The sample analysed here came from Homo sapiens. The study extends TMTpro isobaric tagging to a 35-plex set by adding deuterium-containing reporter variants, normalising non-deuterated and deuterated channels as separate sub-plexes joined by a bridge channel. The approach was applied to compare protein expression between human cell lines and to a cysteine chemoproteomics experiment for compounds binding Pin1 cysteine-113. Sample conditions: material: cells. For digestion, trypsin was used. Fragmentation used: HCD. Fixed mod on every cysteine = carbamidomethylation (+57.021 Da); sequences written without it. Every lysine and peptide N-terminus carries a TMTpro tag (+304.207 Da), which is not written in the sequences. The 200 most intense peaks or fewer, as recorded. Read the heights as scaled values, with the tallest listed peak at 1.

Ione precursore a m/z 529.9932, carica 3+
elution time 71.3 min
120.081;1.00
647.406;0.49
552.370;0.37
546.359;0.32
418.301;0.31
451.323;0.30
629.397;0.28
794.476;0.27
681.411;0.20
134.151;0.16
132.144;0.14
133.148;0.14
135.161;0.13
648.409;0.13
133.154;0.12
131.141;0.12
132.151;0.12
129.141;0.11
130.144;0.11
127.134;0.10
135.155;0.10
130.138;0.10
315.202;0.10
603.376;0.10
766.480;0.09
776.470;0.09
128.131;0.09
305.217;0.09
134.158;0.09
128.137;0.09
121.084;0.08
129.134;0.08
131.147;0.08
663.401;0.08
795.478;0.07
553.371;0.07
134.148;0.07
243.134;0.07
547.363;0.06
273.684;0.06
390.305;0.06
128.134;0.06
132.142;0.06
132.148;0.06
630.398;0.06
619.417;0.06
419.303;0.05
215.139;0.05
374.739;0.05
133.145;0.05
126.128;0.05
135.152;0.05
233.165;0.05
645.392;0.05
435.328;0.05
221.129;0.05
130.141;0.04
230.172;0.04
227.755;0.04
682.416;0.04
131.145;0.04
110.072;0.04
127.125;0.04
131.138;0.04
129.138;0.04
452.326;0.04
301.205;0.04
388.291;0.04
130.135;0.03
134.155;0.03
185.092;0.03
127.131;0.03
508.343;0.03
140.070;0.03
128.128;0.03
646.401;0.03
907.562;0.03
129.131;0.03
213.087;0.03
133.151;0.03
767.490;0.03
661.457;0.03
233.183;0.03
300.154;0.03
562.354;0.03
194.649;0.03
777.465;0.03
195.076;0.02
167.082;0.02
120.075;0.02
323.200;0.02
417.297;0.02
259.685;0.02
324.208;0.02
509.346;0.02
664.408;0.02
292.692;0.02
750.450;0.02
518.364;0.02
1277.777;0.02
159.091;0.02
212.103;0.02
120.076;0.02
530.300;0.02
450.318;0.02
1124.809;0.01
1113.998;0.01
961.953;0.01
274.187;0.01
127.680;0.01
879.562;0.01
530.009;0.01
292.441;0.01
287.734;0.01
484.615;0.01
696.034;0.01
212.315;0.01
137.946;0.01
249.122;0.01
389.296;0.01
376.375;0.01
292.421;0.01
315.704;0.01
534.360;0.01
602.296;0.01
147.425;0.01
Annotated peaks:
120.081 immonium F
121.084 immonium F isotope
126.128 reporter ion
127.125 reporter ion
127.131 reporter ion
127.134 reporter ion
128.128 reporter ion
128.131 reporter ion
128.134 reporter ion
128.137 reporter ion
129.131 reporter ion
129.134 reporter ion
129.138 reporter ion
129.141 reporter ion
130.135 reporter ion
130.138 reporter ion
130.141 reporter ion
130.144 reporter ion
131.138 reporter ion
131.141 reporter ion
131.145 reporter ion
131.147 reporter ion
132.142 reporter ion
132.144 reporter ion
132.148 reporter ion
132.151 reporter ion
133.145 reporter ion
133.148 reporter ion
133.151 reporter ion
133.154 reporter ion
134.148 reporter ion
134.151 reporter ion
134.155 reporter ion
134.158 reporter ion
135.152 reporter ion
135.155 reporter ion
135.161 reporter ion
215.139 internal LE-CO
221.129 internal TF-CO
243.134 internal LE
249.122 internal TF
305.217 intact tag
390.305 a1
418.301 b1
419.303 b1 isotope
451.323 y1
452.326 y1 isotope
518.364 a2
534.360 y2-H2O
546.359 b2
547.363 b2 isotope
552.370 y2
553.371 y2 isotope
619.417 a3
629.397 b3-H2O
630.398 b3-H2O isotope
647.406 b3
648.409 b3 isotope
663.401 y3-H2O
664.408 y3-H2O isotope
681.411 y3
682.416 y3 isotope
766.480 a4
767.490 a4 isotope
776.470 b4-H2O
794.476 b4
795.478 b4 isotope
879.562 a5
907.562 b5
Call: LQTFLETK 99%
Elemental formula: C61[13C]14H124N12[15N]4O20
Monoisotopic mass: 1586.9529 Da
Mass error: +3.1 ppm
Bond coverage: 7 of 7
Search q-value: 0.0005
Protein: Dystonin (DST, Q03001)
Observed mass: 1586.958 Da
Order not shown by the fragments: none